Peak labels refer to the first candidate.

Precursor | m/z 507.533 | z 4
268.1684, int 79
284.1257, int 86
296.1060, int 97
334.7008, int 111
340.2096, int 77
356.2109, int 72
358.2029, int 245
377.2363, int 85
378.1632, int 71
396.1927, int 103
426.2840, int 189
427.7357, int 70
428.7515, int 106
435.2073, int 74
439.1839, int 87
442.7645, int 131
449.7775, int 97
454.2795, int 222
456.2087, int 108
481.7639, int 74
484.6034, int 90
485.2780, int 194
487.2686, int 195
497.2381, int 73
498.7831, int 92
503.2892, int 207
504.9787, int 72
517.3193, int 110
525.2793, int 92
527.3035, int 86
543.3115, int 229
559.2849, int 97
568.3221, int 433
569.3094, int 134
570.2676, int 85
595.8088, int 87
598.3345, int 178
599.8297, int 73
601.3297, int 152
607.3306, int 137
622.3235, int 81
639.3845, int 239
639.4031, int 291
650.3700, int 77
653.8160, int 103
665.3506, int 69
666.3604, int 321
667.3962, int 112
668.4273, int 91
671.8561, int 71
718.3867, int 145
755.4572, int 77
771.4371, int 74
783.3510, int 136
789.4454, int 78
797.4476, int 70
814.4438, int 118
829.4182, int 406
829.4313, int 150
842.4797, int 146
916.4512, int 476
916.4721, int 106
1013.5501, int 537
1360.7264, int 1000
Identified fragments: 356.2109 y6-NH3++ | 358.2029 y3+ | 426.2840 a4+ | 454.2795 b4+ | 487.2686 y12+++ | 525.2793 y13+++ | 568.3221 b5+ | 598.3345 y10-H2O++ | 607.3306 y10++ | 650.3700 b6-NH3+ | 667.3962 b6+ | 671.8561 y11-H2O++ | 814.4438 b7+ | 842.4797 y7+ | 1360.7264 y11+
Likeliest peptide: RPTVNVFENKNKIENPK (90%)
PTMs: none
Elemental formula: C89H147N27O27
Calculated mass: 2026.0960 Da
Matched intensity: 33%

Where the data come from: This one is from Chryseobacterium nematophagum. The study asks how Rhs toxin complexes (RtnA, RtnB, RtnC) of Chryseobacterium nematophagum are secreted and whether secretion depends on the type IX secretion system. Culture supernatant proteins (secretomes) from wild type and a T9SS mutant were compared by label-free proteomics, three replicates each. Recorded for this sample: material: culture supernatant (secreted proteins); genotype: wild type; time: overnight culture; extract: TCA precipitation. Proteolysis: trypsin. The mass spectrometer was timsTOF HT.